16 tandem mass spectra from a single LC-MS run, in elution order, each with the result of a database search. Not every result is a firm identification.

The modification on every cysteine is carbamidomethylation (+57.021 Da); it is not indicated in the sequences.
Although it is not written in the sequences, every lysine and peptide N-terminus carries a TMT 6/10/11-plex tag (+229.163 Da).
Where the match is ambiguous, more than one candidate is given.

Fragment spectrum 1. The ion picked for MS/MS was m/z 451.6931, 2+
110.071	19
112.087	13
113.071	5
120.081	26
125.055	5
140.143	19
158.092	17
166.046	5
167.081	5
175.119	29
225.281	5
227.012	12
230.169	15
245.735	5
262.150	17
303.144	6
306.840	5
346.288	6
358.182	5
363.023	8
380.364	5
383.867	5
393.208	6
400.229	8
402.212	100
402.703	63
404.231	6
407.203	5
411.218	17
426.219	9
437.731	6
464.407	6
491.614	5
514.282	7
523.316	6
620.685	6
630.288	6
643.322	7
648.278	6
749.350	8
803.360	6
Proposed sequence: unidentified
Precursor neutral mass: 901.372 Da

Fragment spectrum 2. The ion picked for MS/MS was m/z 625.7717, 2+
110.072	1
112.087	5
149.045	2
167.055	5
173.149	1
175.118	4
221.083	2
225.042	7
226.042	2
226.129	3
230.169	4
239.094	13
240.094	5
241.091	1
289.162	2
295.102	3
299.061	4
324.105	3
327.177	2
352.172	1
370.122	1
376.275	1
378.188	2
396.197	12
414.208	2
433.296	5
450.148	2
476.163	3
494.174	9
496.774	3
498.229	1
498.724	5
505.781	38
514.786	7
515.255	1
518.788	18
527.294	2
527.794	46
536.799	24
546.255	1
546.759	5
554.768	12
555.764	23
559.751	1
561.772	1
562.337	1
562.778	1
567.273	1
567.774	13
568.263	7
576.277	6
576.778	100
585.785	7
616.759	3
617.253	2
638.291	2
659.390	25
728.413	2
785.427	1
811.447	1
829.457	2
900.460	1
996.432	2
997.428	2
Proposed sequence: unassigned
Precursor neutral mass: 1249.529 Da

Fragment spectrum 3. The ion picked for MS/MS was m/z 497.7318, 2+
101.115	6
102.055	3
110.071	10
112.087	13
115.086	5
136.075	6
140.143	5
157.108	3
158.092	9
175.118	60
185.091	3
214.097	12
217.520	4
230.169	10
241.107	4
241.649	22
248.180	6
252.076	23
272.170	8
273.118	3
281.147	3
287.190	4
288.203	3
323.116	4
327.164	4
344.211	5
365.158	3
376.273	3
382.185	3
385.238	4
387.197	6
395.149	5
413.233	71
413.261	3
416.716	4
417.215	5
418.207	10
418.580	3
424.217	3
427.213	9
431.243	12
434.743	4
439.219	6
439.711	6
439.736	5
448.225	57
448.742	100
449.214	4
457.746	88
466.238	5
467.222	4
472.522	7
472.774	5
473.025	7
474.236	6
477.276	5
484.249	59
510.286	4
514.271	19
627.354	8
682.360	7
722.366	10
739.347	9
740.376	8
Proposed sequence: GGS[+79.9663]PPDR (confidence 0.80); else something else (confidence 0.20)
Precursor neutral mass: 993.449 Da
Annotated peaks:
mz,ion
112.087,imm(R-NH3)
157.108,y1-H2O
158.092,y1-NH3
175.118,y1
230.169,whole tag
273.118,y2-NH3
287.190,b1
344.211,b2
387.197,y3
413.233,b3-H3PO4
448.742,p-H3PO4^2
466.238,y4-H2O
467.222,y4-NH3
484.249,y4
510.286,b4-H3PO4
722.366,b6-H3PO4

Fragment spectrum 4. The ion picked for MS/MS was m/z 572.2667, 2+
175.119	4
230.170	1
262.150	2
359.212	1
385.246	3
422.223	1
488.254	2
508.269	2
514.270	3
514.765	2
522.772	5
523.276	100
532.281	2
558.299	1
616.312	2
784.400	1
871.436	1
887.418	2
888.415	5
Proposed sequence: EEQVS[+79.9663]SR (confidence 0.50); else something else (confidence 0.50)
Precursor neutral mass: 1142.519 Da
Annotated peaks:
mz,ion
175.119,y1
230.170,whole tag
262.150,y2
359.212,b1
488.254,b2
523.276,p-H3PO4^2
558.299,y5-H3PO4
616.312,b3
784.400,b5-H3PO4
871.436,b6-H3PO4

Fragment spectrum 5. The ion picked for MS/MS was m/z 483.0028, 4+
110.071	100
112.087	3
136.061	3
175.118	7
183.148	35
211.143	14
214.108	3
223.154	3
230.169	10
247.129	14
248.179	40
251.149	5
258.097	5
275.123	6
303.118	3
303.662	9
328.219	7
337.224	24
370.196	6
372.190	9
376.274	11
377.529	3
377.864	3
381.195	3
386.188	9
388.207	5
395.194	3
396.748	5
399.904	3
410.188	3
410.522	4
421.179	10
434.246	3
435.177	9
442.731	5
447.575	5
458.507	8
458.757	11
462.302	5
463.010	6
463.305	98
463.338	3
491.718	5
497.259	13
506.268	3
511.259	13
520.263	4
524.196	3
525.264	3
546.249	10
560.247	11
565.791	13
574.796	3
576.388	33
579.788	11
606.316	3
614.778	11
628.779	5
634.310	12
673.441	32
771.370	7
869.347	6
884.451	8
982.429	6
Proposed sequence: SS[+79.9663]DGNVLEELISK (confidence 0.20); else S[+79.9663]SDGNVLEELISK (confidence 0.15); else something else (confidence 0.65)
These differ only in where the modification sits.
Precursor neutral mass: 1927.982 Da
Annotated peaks, taking the likeliest candidate:
mz,ion
230.169,whole tag
376.274,y1
458.507,p-H3PO4^4
458.757,p-H3PO4^4 13C
463.305,y2
576.388,y3
869.347,b6

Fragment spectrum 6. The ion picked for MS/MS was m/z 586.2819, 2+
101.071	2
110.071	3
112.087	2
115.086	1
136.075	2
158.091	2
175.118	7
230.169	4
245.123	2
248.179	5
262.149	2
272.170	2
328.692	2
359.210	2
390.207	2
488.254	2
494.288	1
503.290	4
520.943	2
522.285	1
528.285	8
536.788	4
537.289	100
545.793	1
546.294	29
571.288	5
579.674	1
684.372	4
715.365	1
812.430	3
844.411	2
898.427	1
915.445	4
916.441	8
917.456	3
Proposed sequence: EET[+79.9663]IQSR (confidence 0.90); else EET[+79.9663]LQSR (confidence 0.05)
The I/L forms fit the peaks equally well.
Mods: phosphorylation on T3; Elemental formula: C42[13C]4H80N12[15N]O20P; Calculated monoisotopic mass: 1170.5485 Da; Matched intensity: 64%; Precursor neutral mass: 1170.549 Da
Annotated peaks, taking the likeliest candidate:
mz,ion
101.071,imm(Q)
112.087,imm(R-NH3)
158.091,y1-NH3
175.118,y1
230.169,whole tag
245.123,y2-NH3
262.149,y2
359.210,b1
390.207,y3
488.254,b2
503.290,y4
537.289,p-H3PO4^2
571.288,b3-H3PO4
684.372,b4-H3PO4
715.365,y6-H3PO4
812.430,b5-H3PO4

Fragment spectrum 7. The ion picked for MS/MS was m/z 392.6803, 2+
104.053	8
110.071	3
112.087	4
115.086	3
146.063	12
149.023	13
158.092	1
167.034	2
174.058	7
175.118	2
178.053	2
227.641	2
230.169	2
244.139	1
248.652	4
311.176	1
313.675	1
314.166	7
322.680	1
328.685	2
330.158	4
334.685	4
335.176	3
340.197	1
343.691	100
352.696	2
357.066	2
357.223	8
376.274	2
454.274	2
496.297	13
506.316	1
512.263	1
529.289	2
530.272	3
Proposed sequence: no peptide assigned
Precursor neutral mass: 783.346 Da

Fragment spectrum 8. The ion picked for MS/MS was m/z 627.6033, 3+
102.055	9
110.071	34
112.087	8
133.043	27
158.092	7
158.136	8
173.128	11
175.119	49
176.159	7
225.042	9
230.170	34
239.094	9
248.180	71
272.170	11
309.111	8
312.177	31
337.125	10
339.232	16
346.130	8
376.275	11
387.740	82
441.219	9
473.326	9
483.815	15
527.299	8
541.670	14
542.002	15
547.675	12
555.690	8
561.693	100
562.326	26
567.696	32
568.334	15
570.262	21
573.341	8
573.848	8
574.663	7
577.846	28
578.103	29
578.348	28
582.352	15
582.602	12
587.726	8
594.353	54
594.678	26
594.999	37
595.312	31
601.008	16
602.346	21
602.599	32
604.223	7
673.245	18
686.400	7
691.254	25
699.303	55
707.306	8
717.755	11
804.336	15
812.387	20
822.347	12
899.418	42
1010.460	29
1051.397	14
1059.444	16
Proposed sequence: not identified
Precursor neutral mass: 1879.788 Da

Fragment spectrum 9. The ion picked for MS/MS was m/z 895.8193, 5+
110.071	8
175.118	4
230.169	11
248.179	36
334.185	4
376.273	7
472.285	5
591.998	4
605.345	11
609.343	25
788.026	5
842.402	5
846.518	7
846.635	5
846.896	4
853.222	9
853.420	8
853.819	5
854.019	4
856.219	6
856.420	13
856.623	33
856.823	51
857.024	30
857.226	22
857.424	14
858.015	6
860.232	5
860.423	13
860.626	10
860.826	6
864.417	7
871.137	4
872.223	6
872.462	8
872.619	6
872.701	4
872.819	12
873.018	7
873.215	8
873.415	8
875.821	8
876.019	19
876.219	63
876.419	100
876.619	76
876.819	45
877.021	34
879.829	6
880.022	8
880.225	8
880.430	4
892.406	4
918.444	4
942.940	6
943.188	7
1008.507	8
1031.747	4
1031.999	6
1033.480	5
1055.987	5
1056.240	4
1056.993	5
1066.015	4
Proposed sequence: no peptide assigned
Precursor neutral mass: 4474.060 Da

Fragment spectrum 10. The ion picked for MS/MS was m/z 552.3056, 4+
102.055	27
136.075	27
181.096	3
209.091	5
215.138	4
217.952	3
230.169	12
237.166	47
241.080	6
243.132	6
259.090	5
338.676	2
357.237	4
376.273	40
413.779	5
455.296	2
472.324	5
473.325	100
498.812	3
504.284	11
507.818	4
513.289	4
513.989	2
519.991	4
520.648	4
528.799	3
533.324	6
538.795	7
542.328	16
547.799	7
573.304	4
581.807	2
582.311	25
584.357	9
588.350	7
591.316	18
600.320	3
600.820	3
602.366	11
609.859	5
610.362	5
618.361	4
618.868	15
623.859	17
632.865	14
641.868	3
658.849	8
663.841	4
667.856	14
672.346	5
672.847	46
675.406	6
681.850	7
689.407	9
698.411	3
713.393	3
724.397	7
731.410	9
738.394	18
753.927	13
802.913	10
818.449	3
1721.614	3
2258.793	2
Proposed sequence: no confident match
Precursor neutral mass: 2205.193 Da

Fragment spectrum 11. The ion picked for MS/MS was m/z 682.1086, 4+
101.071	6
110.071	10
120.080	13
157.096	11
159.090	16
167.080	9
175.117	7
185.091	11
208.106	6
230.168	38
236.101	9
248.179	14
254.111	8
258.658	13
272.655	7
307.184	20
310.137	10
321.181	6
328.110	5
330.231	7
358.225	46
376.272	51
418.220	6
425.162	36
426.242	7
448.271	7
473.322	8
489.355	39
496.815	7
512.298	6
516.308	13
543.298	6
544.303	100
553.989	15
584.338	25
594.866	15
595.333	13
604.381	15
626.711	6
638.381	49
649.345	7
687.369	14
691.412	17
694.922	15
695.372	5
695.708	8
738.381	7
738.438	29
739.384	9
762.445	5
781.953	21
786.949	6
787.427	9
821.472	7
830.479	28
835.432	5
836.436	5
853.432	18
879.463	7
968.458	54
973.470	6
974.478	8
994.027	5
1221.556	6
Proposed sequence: QWPPDDPSSLSKS[+79.9663]ASDIK (confidence 0.95)
Mods: phosphorylation on S13; Elemental formula: C109[13C]12H193N25[15N]3O40P; Calculated monoisotopic mass: 2724.3980 Da; Matched intensity: 71%; Precursor neutral mass: 2724.405 Da
Annotated peaks:
mz,ion
101.071,imm(Q)
157.096,internal PS-CO
159.090,imm(W)
167.080,internal PS-H2O
185.091,internal PS
230.168,whole tag
310.137,internal PPD
328.110,internal PDD
330.231,a1
358.225,b1
376.272,y1
425.162,internal PPDD
489.355,y2
516.308,a2
544.303,b2
594.866,y7-H3PO4^2
604.381,y3
638.381,y8-H3PO4^2
687.369,y8^2
691.412,y4
694.922,y9-H3PO4^2
738.438,y10-H3PO4^2
762.445,y5
781.953,y11-H3PO4^2
787.427,y10^2
830.479,y12-H3PO4^2
853.432,b5
879.463,y12^2
968.458,b6
973.470,b13-H2O^2
994.027,y15-H3PO4^2
1221.556,b9-H2O

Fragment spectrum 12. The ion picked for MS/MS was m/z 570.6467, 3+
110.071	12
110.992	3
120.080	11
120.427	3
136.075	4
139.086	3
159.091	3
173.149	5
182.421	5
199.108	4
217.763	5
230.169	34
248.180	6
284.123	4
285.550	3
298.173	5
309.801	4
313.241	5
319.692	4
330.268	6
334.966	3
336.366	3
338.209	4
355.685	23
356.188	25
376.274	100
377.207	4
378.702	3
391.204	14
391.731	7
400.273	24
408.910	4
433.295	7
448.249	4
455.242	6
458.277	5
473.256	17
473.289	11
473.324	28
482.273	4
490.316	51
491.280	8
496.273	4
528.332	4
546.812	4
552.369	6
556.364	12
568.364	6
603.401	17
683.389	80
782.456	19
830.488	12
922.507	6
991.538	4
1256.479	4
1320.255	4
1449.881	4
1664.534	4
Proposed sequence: GLPADVAS[+79.9663]SLNK (confidence 0.75); else GLPADVASS[+79.9663]LNK (confidence 0.25)
These differ only in where the modification sits.
Precursor neutral mass: 1708.918 Da
Annotated peaks, taking the likeliest candidate:
mz,ion
230.169,whole tag
284.123,internal PAD
376.274,y1
400.273,b2
473.289,y2-NH3
490.316,y2
568.364,b4
603.401,y3
683.389,b5
782.456,b6
830.488,y6-H3PO4
922.507,b8-H3PO4

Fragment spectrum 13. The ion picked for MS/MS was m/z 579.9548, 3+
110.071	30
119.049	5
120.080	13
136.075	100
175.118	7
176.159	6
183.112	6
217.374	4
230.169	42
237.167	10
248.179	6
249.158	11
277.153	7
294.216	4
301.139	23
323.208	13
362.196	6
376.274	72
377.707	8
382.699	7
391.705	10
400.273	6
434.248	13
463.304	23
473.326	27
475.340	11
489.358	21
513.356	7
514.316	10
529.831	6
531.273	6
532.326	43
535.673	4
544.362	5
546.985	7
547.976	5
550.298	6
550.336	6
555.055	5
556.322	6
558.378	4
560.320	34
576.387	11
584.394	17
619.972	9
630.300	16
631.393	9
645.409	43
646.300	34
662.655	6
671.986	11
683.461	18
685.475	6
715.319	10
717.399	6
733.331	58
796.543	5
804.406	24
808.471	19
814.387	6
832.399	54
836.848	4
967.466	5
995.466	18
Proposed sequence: WDDSVYLS[+79.9663]SK (confidence 0.98)
Mods: phosphorylation on S8; Elemental formula: C70[13C]8H119N14[15N]2O26P; Calculated monoisotopic mass: 1736.8428 Da; Matched intensity: 58%; Precursor neutral mass: 1736.843 Da
Annotated peaks:
mz,ion
136.075,imm(Y)
230.169,whole tag
249.158,internal YL-CO
277.153,internal YL
323.208,y4-H3PO4^2
376.274,y1
463.304,y2
531.273,b2
532.326,y3-H3PO4
630.300,y3
645.409,y4-H3PO4
646.300,b3
715.319,b4-H2O
733.331,b4
804.406,a5
808.471,y5-H3PO4
814.387,b5-H2O
832.399,b5
967.466,a6
995.466,b6

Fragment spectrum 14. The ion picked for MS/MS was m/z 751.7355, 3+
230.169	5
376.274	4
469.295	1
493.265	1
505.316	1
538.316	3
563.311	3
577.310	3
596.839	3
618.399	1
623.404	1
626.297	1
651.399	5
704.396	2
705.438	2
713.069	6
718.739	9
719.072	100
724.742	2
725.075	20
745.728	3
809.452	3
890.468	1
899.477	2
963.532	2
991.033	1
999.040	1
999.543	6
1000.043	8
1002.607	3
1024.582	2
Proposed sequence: S[+79.9663]NRKEHEETVEK (confidence 0.50); else something else (confidence 0.50)
Precursor neutral mass: 2252.185 Da
Annotated peaks:
mz,ion
230.169,whole tag
376.274,y1
505.316,y2
577.310,b5^2
705.438,y4
719.072,p-H3PO4^3
745.728,p-H2O^3
890.468,b11-H3PO4^2
963.532,y6
1024.582,b4

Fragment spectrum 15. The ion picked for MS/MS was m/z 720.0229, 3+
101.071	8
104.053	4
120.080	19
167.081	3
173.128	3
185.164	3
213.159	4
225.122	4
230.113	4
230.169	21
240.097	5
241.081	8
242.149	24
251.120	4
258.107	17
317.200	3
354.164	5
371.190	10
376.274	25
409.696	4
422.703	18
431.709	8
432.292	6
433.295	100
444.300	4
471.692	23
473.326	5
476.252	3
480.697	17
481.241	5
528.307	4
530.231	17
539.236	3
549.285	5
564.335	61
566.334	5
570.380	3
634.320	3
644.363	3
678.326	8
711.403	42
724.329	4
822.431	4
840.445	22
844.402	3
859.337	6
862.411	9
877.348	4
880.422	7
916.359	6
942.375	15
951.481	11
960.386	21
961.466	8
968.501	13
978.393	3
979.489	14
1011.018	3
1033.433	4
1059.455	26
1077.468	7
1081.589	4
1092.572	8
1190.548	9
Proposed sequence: SYS[+79.9663]ETTVLQEFMGK (confidence 0.95)
Mods: phosphorylation on S3; Elemental formula: C87[13C]8H151N18[15N]2O32PS; Calculated monoisotopic mass: 2157.0471 Da; Matched intensity: 72%; Precursor neutral mass: 2157.047 Da
Annotated peaks:
mz,ion
101.071,imm(Q)
104.053,imm(M)
120.080,imm(F)
185.164,internal VL-CO
213.159,internal VL
230.113,internal QE-CO
230.169,whole tag
240.097,internal QE-H2O
242.149,internal LQ
258.107,internal QE
317.200,b1
371.190,internal LQE
376.274,y1
433.295,y2
549.285,b3-H3PO4
564.335,y3
678.326,b4-H3PO4
711.403,y4
822.431,y5-H2O
840.445,y5
859.337,b5-H2O
877.348,b5
880.422,b6-H3PO4
951.481,y6-NH3
960.386,b6-H2O
968.501,y6
978.393,b6
979.489,b7-H3PO4
1059.455,b7-H2O
1077.468,b7
1081.589,y7
1092.572,b8-H3PO4
1190.548,b8

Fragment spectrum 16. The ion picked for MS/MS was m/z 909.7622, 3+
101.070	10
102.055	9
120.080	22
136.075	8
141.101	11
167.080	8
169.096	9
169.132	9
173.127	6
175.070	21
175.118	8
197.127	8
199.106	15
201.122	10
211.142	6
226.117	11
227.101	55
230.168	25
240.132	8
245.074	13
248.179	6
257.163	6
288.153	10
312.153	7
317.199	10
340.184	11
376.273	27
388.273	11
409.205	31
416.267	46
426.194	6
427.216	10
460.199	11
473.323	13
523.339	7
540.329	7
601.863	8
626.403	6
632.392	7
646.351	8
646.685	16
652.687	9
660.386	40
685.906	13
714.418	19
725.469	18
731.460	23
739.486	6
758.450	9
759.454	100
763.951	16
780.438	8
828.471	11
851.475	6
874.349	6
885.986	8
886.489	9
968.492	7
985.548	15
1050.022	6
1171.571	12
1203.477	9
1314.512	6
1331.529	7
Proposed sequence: unknown
Precursor neutral mass: 2726.265 Da

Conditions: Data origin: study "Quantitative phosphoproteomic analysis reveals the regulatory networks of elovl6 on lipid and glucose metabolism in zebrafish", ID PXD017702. Species of origin: Danio rerio. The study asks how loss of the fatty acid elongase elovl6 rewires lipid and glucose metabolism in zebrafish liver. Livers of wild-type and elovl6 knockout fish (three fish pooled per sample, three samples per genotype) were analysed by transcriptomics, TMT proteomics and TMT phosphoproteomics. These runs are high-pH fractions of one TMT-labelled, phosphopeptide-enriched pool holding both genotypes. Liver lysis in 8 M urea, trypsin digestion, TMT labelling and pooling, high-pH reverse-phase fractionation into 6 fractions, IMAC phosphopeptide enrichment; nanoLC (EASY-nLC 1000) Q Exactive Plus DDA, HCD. Proteolysis: trypsin. Instrument = Q Exactive Plus; fragmentation = HCD.